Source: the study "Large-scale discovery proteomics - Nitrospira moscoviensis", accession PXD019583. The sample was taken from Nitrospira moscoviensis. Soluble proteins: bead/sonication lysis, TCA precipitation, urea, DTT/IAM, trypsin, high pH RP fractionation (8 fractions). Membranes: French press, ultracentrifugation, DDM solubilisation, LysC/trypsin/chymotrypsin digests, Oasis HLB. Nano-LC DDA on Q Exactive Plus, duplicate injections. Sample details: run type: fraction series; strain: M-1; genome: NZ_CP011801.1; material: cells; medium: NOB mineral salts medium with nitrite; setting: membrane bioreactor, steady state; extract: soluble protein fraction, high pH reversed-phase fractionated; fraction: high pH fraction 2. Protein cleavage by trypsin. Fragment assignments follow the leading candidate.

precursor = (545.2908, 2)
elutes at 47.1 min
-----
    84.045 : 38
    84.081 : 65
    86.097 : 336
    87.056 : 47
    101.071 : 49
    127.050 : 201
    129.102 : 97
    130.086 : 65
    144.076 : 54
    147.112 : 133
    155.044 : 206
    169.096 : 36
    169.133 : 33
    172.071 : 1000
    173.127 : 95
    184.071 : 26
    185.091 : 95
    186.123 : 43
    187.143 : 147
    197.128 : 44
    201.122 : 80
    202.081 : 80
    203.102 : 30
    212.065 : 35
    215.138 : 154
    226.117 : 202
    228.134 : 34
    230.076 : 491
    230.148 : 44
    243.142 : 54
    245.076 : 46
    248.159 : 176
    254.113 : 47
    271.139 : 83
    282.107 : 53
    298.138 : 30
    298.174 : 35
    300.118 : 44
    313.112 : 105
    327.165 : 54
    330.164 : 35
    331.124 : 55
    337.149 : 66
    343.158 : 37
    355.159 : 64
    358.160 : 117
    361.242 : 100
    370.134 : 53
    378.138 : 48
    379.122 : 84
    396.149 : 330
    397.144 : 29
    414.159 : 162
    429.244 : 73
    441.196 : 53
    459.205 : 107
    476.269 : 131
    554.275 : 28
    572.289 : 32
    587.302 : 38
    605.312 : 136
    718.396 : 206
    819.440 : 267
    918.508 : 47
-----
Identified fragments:
147.112	y1
248.159	y2
361.242	y3
476.269	y4
605.312	y5
718.396	y6
819.440	y7
918.508	y8
172.071	b2
271.139	b3
129.102	y1-H2O
130.086	y1-NH3
230.148	y2-H2O
587.302	y5-H2O
155.044	b2-NH3
254.113	b3-NH3
355.159	b4-NH3
144.076	a2
243.142	a3
173.127	int(VT-CO)
187.143	int(TL-CO)
197.128	int(TL-H2O)
201.122	int(VT)
215.138	int(TL)
245.076	int(ED)
330.164	int(DLT)
358.160	int(LED)
459.205	int(TLED)
84.045	imm E-H2O
84.081	imm K-NH3
86.097	imm L/I
87.056	imm N
Potential peptides:
  GNVTLEDLTK - 99%
Modified residues: none
Formula: C46H80N12O18
Monoisotopic mass: 1088.5714 Da
Matched intensity: 61%
From protein: Putative Tn7-like transposition protein C (NITMOv2_0118, A0A0K2G6J0)